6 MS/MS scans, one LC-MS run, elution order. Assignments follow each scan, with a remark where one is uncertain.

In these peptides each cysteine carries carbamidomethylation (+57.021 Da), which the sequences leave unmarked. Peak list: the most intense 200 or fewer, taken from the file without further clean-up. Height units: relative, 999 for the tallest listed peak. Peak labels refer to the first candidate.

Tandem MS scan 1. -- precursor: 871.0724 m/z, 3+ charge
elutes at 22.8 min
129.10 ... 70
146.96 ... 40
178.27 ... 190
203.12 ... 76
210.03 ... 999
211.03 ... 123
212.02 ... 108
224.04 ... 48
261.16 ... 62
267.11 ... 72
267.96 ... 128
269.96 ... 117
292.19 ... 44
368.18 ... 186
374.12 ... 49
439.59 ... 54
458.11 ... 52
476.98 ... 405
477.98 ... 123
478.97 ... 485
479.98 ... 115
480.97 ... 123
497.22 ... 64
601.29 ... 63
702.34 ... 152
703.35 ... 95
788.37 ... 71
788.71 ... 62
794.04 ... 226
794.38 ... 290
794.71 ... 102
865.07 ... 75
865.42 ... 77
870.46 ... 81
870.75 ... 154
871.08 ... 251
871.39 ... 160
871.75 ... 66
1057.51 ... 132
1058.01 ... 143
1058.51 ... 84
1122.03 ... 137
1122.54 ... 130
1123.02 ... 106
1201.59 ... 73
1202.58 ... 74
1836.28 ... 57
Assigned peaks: y1-H2O 129.10, a2 203.12, y2 261.16, b3 368.18, b4 497.22, y12²⁺ 601.29, y7 702.34, y7 isotope 703.35, y22³⁺ 794.04, y22³⁺ isotope 794.38, y22³⁺ 2nd isotope 794.71, prec-NH3³⁺ 865.07, prec-NH3³⁺ isotope 865.42, prec³⁺ 870.75, prec³⁺ isotope 871.08, y20²⁺ 1057.51, y20²⁺ isotope 1058.01, y20²⁺ 2nd isotope 1058.51, y21²⁺ 1122.03, y21²⁺ isotope 1122.54, y12 1201.59
Interpretation: MVHETSYSAQFKGEANKPSAADNK via the M+1 peak
How sure: possible, 55%

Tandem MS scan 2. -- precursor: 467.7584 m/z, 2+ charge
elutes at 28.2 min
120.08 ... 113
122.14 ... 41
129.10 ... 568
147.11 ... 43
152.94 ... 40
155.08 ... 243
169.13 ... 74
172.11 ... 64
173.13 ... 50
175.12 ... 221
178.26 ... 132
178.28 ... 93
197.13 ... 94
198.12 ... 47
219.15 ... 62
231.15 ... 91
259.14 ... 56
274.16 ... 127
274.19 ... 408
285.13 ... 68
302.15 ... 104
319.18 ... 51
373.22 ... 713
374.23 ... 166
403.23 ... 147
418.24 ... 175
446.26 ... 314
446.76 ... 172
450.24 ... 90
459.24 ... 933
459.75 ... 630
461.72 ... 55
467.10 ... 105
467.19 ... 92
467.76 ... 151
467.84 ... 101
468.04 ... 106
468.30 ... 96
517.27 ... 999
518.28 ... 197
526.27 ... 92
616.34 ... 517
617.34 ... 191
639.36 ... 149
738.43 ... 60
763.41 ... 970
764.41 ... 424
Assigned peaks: imm. F 120.08, b1 172.11, y1 175.12, y4²⁺ 259.14, y2 274.19, b2-NH3 302.15, b2 319.18, y3 403.23, b3 418.24, prec-NH3²⁺ 459.24, prec-NH3²⁺ isotope 459.75, prec²⁺ 467.76, y4 517.27, y4 isotope 518.28, y5 616.34, y5 isotope 617.34, y6 763.41, y6 isotope 764.41
Interpretation: (+43.01)-KFVNEVR
How sure: probable, 85%
Precursor mass error: -1.0 ppm
Cleavages seen: 6 of 6
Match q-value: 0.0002
Order taken from the database: none

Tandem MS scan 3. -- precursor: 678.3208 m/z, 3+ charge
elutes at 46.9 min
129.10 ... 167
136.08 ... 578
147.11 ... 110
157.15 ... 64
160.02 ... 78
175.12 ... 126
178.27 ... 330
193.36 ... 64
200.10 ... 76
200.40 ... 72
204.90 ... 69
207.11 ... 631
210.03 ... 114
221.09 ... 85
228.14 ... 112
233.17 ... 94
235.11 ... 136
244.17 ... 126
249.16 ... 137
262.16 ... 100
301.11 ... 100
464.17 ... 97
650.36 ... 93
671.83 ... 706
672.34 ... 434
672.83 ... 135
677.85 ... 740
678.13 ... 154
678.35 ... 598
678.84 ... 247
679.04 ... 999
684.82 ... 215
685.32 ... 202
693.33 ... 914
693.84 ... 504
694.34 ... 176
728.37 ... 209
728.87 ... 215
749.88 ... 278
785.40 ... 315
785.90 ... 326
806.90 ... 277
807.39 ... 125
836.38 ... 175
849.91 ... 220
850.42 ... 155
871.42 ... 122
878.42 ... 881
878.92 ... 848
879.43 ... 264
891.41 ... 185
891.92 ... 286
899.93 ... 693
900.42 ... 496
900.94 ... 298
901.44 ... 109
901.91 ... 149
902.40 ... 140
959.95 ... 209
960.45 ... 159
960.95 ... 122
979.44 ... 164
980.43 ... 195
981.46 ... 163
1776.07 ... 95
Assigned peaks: imm. Y 136.08, y1 175.12, a2 207.11, b2 235.11, internal GEN 301.11, y11-NH3²⁺ 684.82, y11-NH3²⁺ isotope 685.32, y11²⁺ 693.33, y11²⁺ isotope 693.84, y11²⁺ 2nd isotope 694.34, y12²⁺ 749.88, y13²⁺ 806.90, y14²⁺ 871.42, y15-NH3²⁺ 891.41, y15²⁺ 899.93, y16²⁺ 981.46
Interpretation: AYGENIGYSEK(+43.01)DRFQGR
How sure: unlikely, 20%
Other contenders: (+43.01)-AYGENIGYSEKDRFQGR [unlikely, 10%]

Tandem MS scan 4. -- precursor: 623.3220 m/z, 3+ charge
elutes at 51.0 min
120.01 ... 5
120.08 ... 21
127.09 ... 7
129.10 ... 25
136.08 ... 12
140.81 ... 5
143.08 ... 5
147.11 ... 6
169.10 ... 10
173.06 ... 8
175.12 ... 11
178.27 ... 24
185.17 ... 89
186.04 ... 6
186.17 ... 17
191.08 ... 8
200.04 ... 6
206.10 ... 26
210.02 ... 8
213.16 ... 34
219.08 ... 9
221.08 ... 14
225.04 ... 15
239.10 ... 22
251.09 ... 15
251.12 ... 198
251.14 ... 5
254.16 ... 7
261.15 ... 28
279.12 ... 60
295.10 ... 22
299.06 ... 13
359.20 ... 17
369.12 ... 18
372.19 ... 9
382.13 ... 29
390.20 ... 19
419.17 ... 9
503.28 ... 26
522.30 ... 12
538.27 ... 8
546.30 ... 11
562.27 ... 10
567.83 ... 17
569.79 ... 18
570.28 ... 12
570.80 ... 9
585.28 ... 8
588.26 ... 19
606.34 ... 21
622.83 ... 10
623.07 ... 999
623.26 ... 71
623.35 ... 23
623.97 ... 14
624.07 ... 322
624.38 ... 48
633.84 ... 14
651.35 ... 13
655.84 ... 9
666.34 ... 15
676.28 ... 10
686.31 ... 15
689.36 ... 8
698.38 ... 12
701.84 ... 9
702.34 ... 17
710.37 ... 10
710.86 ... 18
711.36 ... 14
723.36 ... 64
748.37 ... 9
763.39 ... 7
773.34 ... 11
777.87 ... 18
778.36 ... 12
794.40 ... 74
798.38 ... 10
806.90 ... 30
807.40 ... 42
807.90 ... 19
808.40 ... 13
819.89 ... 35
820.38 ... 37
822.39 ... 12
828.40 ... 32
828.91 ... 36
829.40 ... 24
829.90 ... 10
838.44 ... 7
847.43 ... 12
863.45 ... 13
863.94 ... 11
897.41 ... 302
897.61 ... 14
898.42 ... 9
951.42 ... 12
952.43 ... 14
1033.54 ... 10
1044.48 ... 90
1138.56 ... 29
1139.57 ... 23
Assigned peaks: imm. F 120.08, b1 143.08, y1 175.12, y4 522.30, y14³⁺ 538.27, y10²⁺ 569.79, b5-NH3 585.28, y11²⁺ 633.84, y5 651.35, y12-NH3²⁺ 689.36, b13²⁺ 723.36, y13²⁺ 763.39, y14-NH3²⁺ 798.38, y14²⁺ 806.90, y14²⁺ isotope 807.40, y14²⁺ 2nd isotope 807.90, y14²⁺ 3rd isotope 808.40, b15²⁺ 847.43, y15²⁺ 863.45, y10 1138.56, y10 isotope 1139.57
Interpretation: (+43.01)-VISMQKGGNMKEVFTR
How sure: unlikely, 35%

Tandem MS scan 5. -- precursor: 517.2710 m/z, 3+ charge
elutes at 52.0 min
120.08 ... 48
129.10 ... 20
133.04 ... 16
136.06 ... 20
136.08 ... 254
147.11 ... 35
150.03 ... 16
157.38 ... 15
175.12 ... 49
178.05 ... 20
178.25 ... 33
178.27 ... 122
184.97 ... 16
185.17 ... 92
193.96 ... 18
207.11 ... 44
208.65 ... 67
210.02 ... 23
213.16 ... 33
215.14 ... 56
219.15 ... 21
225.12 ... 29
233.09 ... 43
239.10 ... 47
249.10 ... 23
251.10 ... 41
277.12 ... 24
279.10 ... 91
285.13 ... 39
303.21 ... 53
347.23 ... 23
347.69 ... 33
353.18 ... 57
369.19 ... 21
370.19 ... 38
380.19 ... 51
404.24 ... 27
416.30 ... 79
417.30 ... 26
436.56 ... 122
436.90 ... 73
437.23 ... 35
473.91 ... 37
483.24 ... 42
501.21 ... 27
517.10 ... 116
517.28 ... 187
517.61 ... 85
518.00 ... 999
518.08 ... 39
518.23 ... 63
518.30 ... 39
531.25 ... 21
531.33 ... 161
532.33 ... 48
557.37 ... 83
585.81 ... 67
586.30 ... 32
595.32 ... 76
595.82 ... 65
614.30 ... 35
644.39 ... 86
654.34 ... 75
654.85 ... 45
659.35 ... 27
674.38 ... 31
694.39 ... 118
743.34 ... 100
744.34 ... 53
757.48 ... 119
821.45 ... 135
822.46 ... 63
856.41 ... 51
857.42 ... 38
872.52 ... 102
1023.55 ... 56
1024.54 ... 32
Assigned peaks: imm. F 120.08, imm. Y 136.08, y1 175.12, y3²⁺ 208.65, a2 215.14, b2-H2O 225.12, internal YD-CO 251.10, internal YD 279.10, internal HF 285.13, y2 303.21, y5²⁺ 347.69, b3 380.19, y6²⁺ 404.24, y3 416.30, y3 isotope 417.30, y10³⁺ 436.56, y10³⁺ isotope 436.90, y10³⁺ 2nd isotope 437.23, internal HFTD 501.21, y4 531.33, y9²⁺ 585.81, y10²⁺ 654.34, y10²⁺ isotope 654.85, y5 694.39, b6 743.34, b6 isotope 744.34, b7 856.41, b7 isotope 857.42, y8 1023.55
Interpretation: LEHFTDLYDIKR
How sure: confident, 99%
Precursor mass error: -1.6 ppm
Cleavages seen: 9 of 11
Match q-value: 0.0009
Order taken from the database: L1-E2, T5-D6

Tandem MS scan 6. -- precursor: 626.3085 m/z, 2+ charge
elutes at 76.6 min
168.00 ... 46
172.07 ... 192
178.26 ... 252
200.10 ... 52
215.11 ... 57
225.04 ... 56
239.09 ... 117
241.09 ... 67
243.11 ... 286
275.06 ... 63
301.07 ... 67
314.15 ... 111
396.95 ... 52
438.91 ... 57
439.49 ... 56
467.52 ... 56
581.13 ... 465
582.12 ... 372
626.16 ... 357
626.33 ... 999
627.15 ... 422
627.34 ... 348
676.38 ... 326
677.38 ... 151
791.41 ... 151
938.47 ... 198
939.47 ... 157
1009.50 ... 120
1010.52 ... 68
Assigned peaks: b2 172.07, internal GAA 200.10, a3 215.11, b3 243.11, b4 314.15, y6 676.38, y6 isotope 677.38, y7 791.41, y8 938.47, y8 isotope 939.47, y9 1009.50
Interpretation: (+43.01)-AGAAFDPVSFAR
How sure: possible, 40%

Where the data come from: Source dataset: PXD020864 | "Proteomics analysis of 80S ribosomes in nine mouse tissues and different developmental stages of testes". The sample originates from Mus musculus. The study profiles the protein composition of 80S monosomes purified from nine adult mouse tissues to look for tissue-specific ribosome heterogeneity. It also profiles testes at 1, 2, 3 and 4 weeks after birth to follow ribosome composition during testis development. 80S monosomes isolated; proteins extracted in urea buffer, trypsin digested, desalted on tC18 Sep-Pak; nanoLC (Easy-nLC 1200, PepMap C18 trap and 25 cm analytical column) coupled to Orbitrap Fusion Lumos. Peptides were produced with trypsin as the protease. The measurements used Orbitrap Fusion Lumos as the mass spectrometer and HCD for fragmentation.